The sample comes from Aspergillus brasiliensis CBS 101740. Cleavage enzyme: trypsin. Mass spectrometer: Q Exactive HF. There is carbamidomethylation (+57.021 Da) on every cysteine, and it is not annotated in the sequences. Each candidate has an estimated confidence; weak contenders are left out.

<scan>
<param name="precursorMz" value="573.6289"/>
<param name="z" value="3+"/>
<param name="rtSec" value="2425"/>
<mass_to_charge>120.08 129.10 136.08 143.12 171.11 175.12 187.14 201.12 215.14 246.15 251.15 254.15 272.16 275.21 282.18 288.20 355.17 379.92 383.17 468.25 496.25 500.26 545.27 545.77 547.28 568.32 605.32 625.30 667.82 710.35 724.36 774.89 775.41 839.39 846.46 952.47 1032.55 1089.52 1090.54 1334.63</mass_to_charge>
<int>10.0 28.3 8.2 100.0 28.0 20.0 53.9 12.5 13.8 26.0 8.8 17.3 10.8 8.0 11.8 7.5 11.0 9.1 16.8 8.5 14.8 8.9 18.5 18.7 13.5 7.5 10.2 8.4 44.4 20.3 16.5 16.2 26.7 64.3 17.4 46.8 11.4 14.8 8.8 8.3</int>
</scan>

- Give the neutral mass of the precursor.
  It comes to 1717.865 Da, via (m/z − 1.00728) × 3.

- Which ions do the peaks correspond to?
  imm(Y) 136.08, a2 143.12, b2 171.11, y1 175.12, int. IT-CO 187.14, int. IS 201.12, int. IT 215.14, y2 246.15, int. HI 251.15, b3-H2O 254.15, b3 272.16, int. SSAH 383.17, y9(2+) 545.27, y9(2+)+i 545.77, y5 547.28, y12(2+) 667.82, y6 710.35, y13(2+) 724.36, y14(2+) 774.89, y7 839.39, y8 952.47, y9 1089.52, y12 1334.63

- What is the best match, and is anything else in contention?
  GITISSAHIEYATEAR
Est. probability: 99%
Alternatives: none found